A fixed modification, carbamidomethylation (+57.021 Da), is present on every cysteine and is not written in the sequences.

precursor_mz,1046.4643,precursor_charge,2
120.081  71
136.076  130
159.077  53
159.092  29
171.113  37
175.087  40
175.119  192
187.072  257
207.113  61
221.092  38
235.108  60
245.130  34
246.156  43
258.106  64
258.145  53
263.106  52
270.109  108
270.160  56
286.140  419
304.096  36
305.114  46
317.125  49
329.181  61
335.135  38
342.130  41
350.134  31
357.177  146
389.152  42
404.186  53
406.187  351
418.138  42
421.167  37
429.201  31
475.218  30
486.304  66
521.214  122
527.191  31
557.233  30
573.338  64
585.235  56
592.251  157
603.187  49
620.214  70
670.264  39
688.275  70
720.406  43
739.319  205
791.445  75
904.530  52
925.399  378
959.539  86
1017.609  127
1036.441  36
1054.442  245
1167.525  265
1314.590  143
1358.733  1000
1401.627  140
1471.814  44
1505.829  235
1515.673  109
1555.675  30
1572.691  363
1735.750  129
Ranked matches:
- GEVAYGNSFLEWFADCAR (confidence 0.99)
Calculated mass: 2090.9156 Da; Precursor error: -0.8 ppm; Matched intensity: 60%; Bonds covered: 16 of 17; Precursor neutral mass: 2090.914 Da; Order not shown by the fragments: G1-E2
Ion assignments:
mz,ion
175.119,y(1)
246.156,y(2)
406.187,y(3)
521.214,y(4)
592.251,y(5)
739.319,y(6)
1054.442,y(8)
1314.590,y(10)
1401.627,y(11)
1515.673,y(12)
1572.691,y(13)
1735.750,y(14)
187.072,b(2)
286.140,b(3)
357.177,b(4)
925.399,b(9)
1167.525,b(11)
1036.441,y(8)-H2O
1555.675,y(13)-NH3
159.077,a(2)
258.145,a(3)
329.181,a(4)
171.113,internal VA
207.113,internal AY-CO
221.092,internal YG
235.108,internal AY
335.135,internal YGN
418.138,internal ADCA
120.081,imm. F
136.076,imm. Y
159.092,imm. W

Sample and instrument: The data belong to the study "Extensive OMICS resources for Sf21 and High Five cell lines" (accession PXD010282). The study's record names Spodoptera frugiperda and Trichoplusia ni. Sample conditions: strain: Sf21; material: cells; extract: tryptic peptides, high pH reversed-phase prefractionated; method: MaxQuant Andromeda peak list, HCD FTMS. The sample was digested using trypsin. Note that fragments of known charge are reported as if singly charged.